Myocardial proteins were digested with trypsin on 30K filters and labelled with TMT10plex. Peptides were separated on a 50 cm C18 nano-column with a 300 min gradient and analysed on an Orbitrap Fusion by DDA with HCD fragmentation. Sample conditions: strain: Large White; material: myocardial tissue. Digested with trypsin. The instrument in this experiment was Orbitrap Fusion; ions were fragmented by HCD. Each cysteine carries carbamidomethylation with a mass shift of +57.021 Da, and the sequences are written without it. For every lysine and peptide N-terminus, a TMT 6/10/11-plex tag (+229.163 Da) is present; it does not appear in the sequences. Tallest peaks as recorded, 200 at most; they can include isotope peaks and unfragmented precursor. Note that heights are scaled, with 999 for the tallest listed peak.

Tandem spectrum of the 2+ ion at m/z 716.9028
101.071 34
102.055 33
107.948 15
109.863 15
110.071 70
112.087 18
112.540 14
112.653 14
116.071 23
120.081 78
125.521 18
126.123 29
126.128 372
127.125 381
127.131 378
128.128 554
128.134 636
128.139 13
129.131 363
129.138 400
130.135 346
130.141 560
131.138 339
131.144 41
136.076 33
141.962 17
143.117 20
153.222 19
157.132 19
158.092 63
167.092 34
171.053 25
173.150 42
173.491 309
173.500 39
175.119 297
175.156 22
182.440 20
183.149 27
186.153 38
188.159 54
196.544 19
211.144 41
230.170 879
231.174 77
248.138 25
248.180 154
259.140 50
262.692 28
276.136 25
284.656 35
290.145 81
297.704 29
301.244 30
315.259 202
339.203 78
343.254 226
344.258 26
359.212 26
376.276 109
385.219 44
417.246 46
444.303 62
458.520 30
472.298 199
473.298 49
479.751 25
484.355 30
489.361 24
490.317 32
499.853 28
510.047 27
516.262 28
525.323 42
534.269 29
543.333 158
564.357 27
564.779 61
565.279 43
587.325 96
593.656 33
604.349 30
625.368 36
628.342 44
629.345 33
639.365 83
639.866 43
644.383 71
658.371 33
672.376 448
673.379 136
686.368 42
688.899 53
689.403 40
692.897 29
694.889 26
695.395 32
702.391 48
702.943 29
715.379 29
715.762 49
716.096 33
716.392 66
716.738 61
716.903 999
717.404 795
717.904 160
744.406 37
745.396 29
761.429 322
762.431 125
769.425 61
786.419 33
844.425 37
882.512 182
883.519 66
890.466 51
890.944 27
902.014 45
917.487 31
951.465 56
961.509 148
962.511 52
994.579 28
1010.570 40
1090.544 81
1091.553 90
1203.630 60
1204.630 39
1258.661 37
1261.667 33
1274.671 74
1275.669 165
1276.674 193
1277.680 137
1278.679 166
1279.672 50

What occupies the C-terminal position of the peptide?
Arginine, symbol R.

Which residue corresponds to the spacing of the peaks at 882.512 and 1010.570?
It works out to 128.058, which fits glutamine (Q) (residue mass 128.059).

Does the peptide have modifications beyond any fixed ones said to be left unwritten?
The answer is no.

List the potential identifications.
#1 IEAEPIQFTR [high]

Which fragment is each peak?
101.071  imm(Q)
102.055  imm(E)
112.087  imm(R-NH3)
120.081  imm(F)
126.123  tag reporter
126.128  tag reporter
127.125  tag reporter
127.131  tag reporter
128.128  tag reporter
128.134  tag reporter
128.139  tag reporter
129.131  tag reporter
129.138  tag reporter
130.135  tag reporter
130.141  tag reporter
131.138  tag reporter
131.144  tag reporter
158.092  y1-NH3
175.119  y1
230.170  whole tag
231.174  whole tag 13C
259.140  y2-NH3
315.259  a1
339.203  int PIQ
343.254  b1
344.258  b1 13C
444.303  a2
472.298  b2
473.298  b2 13C
525.323  b3-H2O
534.269  y4-NH3
543.333  b3
644.383  a4
672.376  b4
673.379  b4 13C
716.903  prec²⁺
717.404  prec²⁺ 13C
717.904  prec²⁺ 13C2
744.406  y6-NH3
761.429  y6
762.431  y6 13C
769.425  b5
882.512  b6
883.519  b6 13C
890.466  y7
961.509  y8
962.511  y8 13C
1010.570  b7
1090.544  y9
1091.553  y9 13C

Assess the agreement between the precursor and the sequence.
Calculation gives m/z 716.9035, hence an error of -1.0 ppm.